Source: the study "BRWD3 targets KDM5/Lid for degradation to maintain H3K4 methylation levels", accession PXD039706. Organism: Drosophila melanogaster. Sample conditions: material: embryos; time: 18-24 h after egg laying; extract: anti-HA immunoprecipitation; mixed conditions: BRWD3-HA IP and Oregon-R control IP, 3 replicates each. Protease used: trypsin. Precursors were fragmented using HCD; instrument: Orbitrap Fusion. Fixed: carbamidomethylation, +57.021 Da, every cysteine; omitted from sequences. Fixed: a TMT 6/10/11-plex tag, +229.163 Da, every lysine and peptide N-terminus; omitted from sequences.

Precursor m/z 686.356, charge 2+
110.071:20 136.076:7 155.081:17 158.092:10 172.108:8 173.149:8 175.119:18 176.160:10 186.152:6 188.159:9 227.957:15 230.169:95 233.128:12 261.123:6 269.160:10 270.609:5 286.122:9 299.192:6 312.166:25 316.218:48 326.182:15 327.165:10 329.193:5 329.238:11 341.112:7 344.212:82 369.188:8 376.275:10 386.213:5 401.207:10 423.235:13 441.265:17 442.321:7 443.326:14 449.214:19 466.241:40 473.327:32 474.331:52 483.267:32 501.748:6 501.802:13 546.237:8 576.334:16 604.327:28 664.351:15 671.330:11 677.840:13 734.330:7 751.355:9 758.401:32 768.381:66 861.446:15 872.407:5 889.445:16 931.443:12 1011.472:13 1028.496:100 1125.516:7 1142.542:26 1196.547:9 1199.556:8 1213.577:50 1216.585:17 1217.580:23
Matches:
1. NPYPGMPGPGR - confident, 99%
Modifications: only the fixed ones | Theoretical neutral mass: 1370.6968 Da | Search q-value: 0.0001 | From protein: IGF-II mRNA-binding protein, isoform L (Imp, M9NF14) | Species: Drosophila melanogaster | Neutral mass: 1370.697 Da | Stretches of unproven order: P9-G10
Marked peaks:
y10 1028.496
intact tag 230.169
b1 344.212
y8 768.381
a1 316.218
y5-NH3 466.241
b5 758.401
y5 483.267
b3 604.327
y3-NH3 312.166
y1 175.119
b2 441.265
internal PG 155.081
a3 576.334
b6 889.445
a6 861.446
y10-NH3 1011.472
precursor-NH3(2+) 677.840
internal PY-CO 233.128
y9 931.443
y7 671.330
y1-NH3 158.092
y8-NH3 751.355
internal PGM 286.122
y4-NH3 369.188
internal PYPGM 546.237
immonium Y 136.076
internal PY 261.123
y4 386.213
y3 329.193
b6-NH3 872.407